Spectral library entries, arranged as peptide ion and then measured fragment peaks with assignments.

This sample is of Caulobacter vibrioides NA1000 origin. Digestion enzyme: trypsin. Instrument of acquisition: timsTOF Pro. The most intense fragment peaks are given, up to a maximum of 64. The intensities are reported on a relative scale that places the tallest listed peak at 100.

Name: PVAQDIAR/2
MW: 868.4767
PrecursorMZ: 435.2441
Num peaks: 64
222.094 2
246.156 4 y2
268.163 3 b3
270.138 2
288.201 11
298.104 2
299.135 2
300.161 2
305.122 2
315.129 5 int. AQD
335.627 3
340.182 1
342.211 2 y3-NH3
354.168 3
359.225 2
359.238 22 y3
363.129 2
365.190 2
370.703 3
371.191 2
376.104 1
380.218 2
382.668 2
386.167 2
396.227 2 b4
400.212 2
413.741 1
418.237 2
428.212 2 int. AQDI
438.245 2
466.248 2
474.270 3 y4
479.270 2
481.235 2
507.241 2
514.296 28
525.173 2
525.267 2
529.198 2
536.312 2
545.317 3
546.799 2
559.275 2
576.281 2
582.284 2
585.310 2 y5-NH3
590.305 2
591.252 2
595.298 1
602.327 21 y5
629.326 18
636.316 4
638.272 3
639.331 3
673.334 6
673.363 100 y6
686.303 1
691.348 2
709.372 2
755.395 4 y7-NH3
757.426 5
772.429 58 y7
782.426 2
784.342 6
Certainty: very high

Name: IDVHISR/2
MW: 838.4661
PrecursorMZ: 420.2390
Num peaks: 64
201.126 3 a2
215.140 2
223.156 3 int. HI-CO
237.132 3
238.138 2
245.123 3 y2-NH3
246.127 3
251.151 6 int. HI
262.150 13 y2
262.615 2
283.165 2
292.149 2
302.159 1
306.155 3
311.188 2
316.166 2
318.160 2
320.166 2
321.156 3
324.168 2
332.206 2
334.146 2
340.209 2
346.179 2
350.207 4
352.159 28
354.690 1 y6-H2O++
355.209 5
357.226 8 y3-H2O
359.235 2
366.180 2
375.235 58 y3
385.218 2
408.232 2
437.247 7
444.203 2
447.209 2
465.247 11 b4
488.286 4
495.266 15 y4-NH3
495.290 2
496.286 3
509.287 2
512.294 100 y4
523.288 1
550.338 1 a5
552.276 5
562.260 2
578.333 2 b5
594.356 2
611.363 54 y5
621.347 2
639.319 1
699.430 6
708.377 3 y6-H2O
709.359 5 y6-NH3
709.385 3
710.371 6
726.362 11
726.388 94 y6
726.412 3
736.390 3
784.398 2
839.441 4
Certainty: very high